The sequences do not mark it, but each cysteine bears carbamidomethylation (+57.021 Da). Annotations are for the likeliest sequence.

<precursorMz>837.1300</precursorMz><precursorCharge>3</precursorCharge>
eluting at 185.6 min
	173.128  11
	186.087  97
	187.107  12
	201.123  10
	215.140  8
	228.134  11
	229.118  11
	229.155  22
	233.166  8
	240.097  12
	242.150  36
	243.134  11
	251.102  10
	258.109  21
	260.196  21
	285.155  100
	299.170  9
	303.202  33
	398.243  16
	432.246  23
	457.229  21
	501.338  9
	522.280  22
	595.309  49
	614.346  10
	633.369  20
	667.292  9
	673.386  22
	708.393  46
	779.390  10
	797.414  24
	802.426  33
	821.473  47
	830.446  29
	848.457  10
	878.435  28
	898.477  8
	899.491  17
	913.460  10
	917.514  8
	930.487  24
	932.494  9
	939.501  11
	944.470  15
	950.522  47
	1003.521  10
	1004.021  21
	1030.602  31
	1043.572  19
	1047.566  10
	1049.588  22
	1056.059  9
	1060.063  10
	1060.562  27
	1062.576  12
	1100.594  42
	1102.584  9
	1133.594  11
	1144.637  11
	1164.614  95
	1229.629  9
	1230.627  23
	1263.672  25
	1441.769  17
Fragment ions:
* 173.128 = int. TV-CO
* 186.087 = b(2)
* 201.123 = int. TV
* 215.140 = int. TL
* 228.134 = int. QV
* 229.118 = int. VE
* 229.155 = y(2)-NH3
* 243.134 = int. EL
* 285.155 = b(3)
* 303.202 = y(3)
* 398.243 = b(4)
* 432.246 = y(4)
* 457.229 = int. DVEL
* 595.309 = y(5)
* 614.346 = b(12)-H2O 2+
* 633.369 = int. PAHTLL
* 708.393 = y(6)
* 821.473 = y(7)
* 917.514 = b(9)
* 950.522 = y(8)
* 1030.602 = b(10)
* 1047.566 = y(19)-NH3 2+
* 1049.588 = y(9)
* 1056.059 = y(19) 2+
* 1144.637 = b(11)
* 1164.614 = y(10)
* 1263.672 = y(11)
* 1441.769 = b(14)-H2O
Possible peptides: {"GQVLPAHTLLNTVDVELIYEGVK at M+1": "90%"}
Elemental formula: C114H186N28O35
Theoretical neutral mass: 2507.3635 Da
Share of listed intensity explained: 57%
Backbone bonds with an ion: 15 of 22
Organism: Homo sapiens
Measured neutral mass: 2508.368 Da (M+1 peak)
Order not shown by the fragments: G1-Q2, P5-L9, G21-K23

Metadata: Taxonomy: Homo sapiens. Recorded for this sample: material: cultured cells; medium: RPMI 1640 with 10% fetal calf serum. enzyme=trypsin. Frag. method: HCD.